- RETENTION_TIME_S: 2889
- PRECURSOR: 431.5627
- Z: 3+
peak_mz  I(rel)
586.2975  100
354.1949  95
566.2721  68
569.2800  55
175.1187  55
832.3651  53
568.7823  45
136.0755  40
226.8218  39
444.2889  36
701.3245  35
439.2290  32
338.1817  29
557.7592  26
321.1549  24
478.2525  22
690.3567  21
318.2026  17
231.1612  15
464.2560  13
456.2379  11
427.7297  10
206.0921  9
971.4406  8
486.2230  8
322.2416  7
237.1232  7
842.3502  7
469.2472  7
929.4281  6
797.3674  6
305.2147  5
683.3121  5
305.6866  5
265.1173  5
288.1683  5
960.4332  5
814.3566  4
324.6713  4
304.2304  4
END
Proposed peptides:
#1 (tmtpro)-RMDFTYR [99%]
Modifications: a TMTpro tag on the N-terminus | Calculated mass: 1291.6668 Da | Error: -0.4 ppm | Explained intensity: 60% | Source protein: AMP-ligase (Bd3151, Q6MIK4) | Location: 713-719 | Taxon: Bdellovibrio bacteriovorus
Matched peaks:
* 175.12 = y1
* 338.18 = y2
* 439.23 = y3
* 586.30 = y4
* 701.32 = y5
* 832.37 = y6
* 231.16 = b1 2+
* 354.19 = b3 2+
* 427.73 = b4 2+
* 478.25 = b5 2+
* 321.15 = y2-NH3
* 683.31 = y5-H2O
* 814.36 = y6-H2O
* 288.17 = b2-NH3 2+
* 690.36 = b3-NH3
* 469.25 = b5-H2O 2+
* 237.12 = int(TY-CO)
* 265.12 = int(TY)
* 136.08 = Y immonium
* 305.21 = tag ion

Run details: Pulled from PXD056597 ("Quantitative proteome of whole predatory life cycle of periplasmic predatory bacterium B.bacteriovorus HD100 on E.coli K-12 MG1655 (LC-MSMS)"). Biological source: Bdellovibrio bacteriovorus HD100. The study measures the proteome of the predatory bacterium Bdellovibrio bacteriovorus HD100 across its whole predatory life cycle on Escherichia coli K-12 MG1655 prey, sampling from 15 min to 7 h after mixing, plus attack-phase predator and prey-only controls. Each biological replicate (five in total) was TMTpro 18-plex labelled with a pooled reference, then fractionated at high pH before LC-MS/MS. Sample details: strain: HD100 and K-12 MG1655; material: cell pellet; genotype: wild type; medium: Ca/HEPES buffer. Peptides were produced with trypsin as the protease. The peptides were measured on Orbitrap Fusion Lumos.